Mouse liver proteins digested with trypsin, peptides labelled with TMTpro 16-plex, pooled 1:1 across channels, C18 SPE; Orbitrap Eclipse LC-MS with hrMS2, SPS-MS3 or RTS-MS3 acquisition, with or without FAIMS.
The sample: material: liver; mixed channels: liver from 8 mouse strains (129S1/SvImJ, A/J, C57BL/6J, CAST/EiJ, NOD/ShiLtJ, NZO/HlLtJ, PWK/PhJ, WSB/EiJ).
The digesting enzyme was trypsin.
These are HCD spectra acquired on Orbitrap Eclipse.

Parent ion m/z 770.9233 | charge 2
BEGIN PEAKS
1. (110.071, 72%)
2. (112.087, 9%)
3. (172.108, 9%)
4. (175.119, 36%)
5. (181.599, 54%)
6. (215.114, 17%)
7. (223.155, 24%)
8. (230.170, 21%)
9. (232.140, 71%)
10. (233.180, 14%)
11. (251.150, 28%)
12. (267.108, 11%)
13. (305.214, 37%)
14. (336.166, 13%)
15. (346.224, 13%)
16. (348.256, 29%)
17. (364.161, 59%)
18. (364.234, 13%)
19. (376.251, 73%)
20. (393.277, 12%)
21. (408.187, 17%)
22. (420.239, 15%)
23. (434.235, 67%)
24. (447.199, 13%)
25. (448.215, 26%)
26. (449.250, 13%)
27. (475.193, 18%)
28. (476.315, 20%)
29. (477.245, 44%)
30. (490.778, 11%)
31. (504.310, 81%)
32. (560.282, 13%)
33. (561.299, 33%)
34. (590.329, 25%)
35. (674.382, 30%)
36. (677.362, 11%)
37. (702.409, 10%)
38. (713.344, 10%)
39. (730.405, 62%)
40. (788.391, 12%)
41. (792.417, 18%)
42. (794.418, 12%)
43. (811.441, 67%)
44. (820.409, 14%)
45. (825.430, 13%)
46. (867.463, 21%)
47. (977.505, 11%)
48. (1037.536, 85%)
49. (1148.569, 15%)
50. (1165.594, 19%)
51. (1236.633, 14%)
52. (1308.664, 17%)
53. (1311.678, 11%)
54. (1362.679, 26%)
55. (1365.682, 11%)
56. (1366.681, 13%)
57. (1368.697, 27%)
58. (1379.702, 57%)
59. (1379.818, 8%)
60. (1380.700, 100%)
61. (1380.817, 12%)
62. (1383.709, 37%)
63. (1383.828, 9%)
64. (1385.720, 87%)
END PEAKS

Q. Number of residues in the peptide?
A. Length: 11 residues.

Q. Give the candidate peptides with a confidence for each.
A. (tmtpro)-AQPEHIISEGR
Match confidence: 99%

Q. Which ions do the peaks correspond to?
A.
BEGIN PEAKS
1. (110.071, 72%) imm. H
2. (112.087, 9%) imm. R-NH3
3. (172.108, 9%) none
4. (175.119, 36%) y1
5. (181.599, 54%) none
6. (215.114, 17%) y2-NH3
7. (223.155, 24%) HI-CO internal
8. (230.170, 21%) none
9. (232.140, 71%) y2
10. (233.180, 14%) none
11. (251.150, 28%) HI internal
12. (267.108, 11%) EH internal
13. (305.214, 37%) intact tag
14. (336.166, 13%) none
15. (346.224, 13%) none
16. (348.256, 29%) a1
17. (364.161, 59%) PEH internal
18. (364.234, 13%) HII internal
19. (376.251, 73%) b1
20. (393.277, 12%) none
21. (408.187, 17%) none
22. (420.239, 15%) none
23. (434.235, 67%) b5²⁺
24. (447.199, 13%) none
25. (448.215, 26%) y4
26. (449.250, 13%) none
27. (475.193, 18%) none
28. (476.315, 20%) a2
29. (477.245, 44%) PEHI internal
30. (490.778, 11%) b6²⁺
31. (504.310, 81%) b2
32. (560.282, 13%) none
33. (561.299, 33%) y5
34. (590.329, 25%) PEHII internal
35. (674.382, 30%) y6
36. (677.362, 11%) PEHIIS internal
37. (702.409, 10%) a4
38. (713.344, 10%) none
39. (730.405, 62%) b4
40. (788.391, 12%) none
41. (792.417, 18%) none
42. (794.418, 12%) y7-NH3
43. (811.441, 67%) y7
44. (820.409, 14%) none
45. (825.430, 13%) none
46. (867.463, 21%) b5
47. (977.505, 11%) none
48. (1037.536, 85%) y9
49. (1148.569, 15%) y10-NH3
50. (1165.594, 19%) y10
51. (1236.633, 14%) none
52. (1308.664, 17%) none
53. (1311.678, 11%) none
54. (1362.679, 26%) none
55. (1365.682, 11%) none
56. (1366.681, 13%) none
57. (1368.697, 27%) none
58. (1379.702, 57%) none
59. (1379.818, 8%) none
60. (1380.700, 100%) none
61. (1380.817, 12%) none
62. (1383.709, 37%) none
63. (1383.828, 9%) none
64. (1385.720, 87%) none
END PEAKS